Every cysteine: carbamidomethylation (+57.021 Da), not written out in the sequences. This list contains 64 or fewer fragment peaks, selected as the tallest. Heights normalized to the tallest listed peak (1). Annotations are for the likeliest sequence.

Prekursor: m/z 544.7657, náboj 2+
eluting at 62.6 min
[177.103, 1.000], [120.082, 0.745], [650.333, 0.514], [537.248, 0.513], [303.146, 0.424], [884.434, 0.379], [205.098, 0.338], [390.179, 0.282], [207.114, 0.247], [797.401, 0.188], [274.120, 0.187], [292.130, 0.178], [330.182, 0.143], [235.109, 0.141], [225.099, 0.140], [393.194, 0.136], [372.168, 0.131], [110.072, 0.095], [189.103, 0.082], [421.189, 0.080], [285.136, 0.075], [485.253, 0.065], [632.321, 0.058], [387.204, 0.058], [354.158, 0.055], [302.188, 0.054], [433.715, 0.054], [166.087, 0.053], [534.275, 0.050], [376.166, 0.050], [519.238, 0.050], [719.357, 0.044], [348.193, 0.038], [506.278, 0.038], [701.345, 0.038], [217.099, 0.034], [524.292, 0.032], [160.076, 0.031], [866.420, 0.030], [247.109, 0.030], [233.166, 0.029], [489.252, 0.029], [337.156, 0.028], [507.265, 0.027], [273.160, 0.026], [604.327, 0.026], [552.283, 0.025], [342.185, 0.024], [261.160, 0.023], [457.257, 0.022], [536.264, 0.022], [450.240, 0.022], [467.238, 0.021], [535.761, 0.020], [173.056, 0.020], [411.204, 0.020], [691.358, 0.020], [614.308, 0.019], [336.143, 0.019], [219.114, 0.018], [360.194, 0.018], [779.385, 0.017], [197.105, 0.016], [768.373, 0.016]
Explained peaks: 166.087 is y1, 303.146 is y2, 390.179 is y3, 537.248 is y4, 650.333 is y5, 797.401 is y6, 884.434 is y7, 205.098 is b2, 292.130 is b3, 552.283 is b5, 285.136 is y2-H2O, 372.168 is y3-H2O, 519.238 is y4-H2O, 632.321 is y5-H2O, 779.385 is y6-H2O, 866.420 is y7-H2O, 433.715 is y7-H2O++, 274.120 is b3-H2O, 421.189 is b4-H2O, 534.275 is b5-H2O, 768.373 is b7-H2O, 177.103 is a2, 524.292 is a5, 535.761 is parent-H2O++, 197.105 is internal SH-CO, 207.114 is internal FS-CO, 217.099 is internal FS-H2O, 225.099 is internal SH, 233.166 is internal FL-CO, 235.109 is internal FS, 261.160 is internal FL, 330.182 is internal SFL-H2O, 348.193 is internal SFL, 485.253 is internal LFSH, 110.072 is immonium H, 120.082 is immonium F, 536.264 is parent-H2O++ isotope
Leading candidate: GFSFLFSHF (prob. 0.99)
Molecular formula: C56H69N11O12 | Mass error: +3.8 ppm | Protein match: Ral GTPase-activating protein subunit alpha-1 (RALGAPA1, Q6GYQ0) | Species: Homo sapiens | Neutral mass: 1087.517 Da | Order not fixed by the main ion series: G1-F2

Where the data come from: Derived from Homo sapiens. Fragmented by HCD.